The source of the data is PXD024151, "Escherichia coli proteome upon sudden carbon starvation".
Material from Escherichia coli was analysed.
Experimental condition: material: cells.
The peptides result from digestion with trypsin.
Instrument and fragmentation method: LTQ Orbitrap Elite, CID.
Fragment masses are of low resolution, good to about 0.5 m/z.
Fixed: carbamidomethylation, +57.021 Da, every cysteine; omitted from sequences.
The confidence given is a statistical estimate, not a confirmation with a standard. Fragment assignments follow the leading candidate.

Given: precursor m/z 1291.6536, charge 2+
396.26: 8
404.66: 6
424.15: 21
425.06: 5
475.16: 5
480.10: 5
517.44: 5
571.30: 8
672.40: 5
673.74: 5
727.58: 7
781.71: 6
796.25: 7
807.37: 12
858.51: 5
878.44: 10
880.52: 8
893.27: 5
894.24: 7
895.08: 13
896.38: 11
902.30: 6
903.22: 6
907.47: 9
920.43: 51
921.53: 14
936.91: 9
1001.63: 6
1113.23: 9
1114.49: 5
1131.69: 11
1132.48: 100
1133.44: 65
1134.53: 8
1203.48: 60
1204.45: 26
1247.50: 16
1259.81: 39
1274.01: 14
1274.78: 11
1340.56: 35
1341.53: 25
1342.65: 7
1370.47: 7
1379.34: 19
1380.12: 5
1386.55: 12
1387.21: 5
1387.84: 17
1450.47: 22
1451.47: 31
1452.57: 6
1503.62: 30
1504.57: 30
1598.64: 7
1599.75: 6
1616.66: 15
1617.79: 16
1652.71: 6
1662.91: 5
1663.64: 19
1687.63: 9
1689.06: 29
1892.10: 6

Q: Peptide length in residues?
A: 25 residues long.

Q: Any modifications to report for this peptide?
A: Yes, record cyclisation to pyroglutamate on the N-terminus and oxidation on M6.

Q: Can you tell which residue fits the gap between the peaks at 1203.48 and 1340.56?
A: Gap 137.08: histidine (H), residue mass 137.06.

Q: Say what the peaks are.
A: [(396.26, "a5+"), (424.15, "b5+"), (425.06, "b5+ isotope"), (475.16, "y5+"), (571.30, "b6+"), (796.25, "b8+"), (807.37, "y8+"), (878.44, "b9-NH3+"), (902.30, "y9-H2O+"), (920.43, "y9+"), (921.53, "y9+ isotope"), (1114.49, "y11-H2O+"), (1132.48, "y11+"), (1133.44, "y11+ isotope"), (1203.48, "y12+"), (1204.45, "y12+ isotope"), (1340.56, "y13+"), (1341.53, "y13+ isotope"), (1450.47, "b14+"), (1503.62, "y14+"), (1504.57, "y14+ isotope"), (1598.64, "y15-H2O+"), (1616.66, "y15+"), (1617.79, "y15+ isotope"), (1687.63, "y16+")]

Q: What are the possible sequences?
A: (pyro)-QAGIAM(ox)PQVAIYHAPDINAFATGAR 99%

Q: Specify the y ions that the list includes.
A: y5, y8, y9, y11, y12, y13, y14, y15 and y16.

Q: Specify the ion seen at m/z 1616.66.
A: The peak at m/z 1616.66 is assigned to y15+, which represents the last 15 residues (IYHAPDINAFATGAR), charge 1+.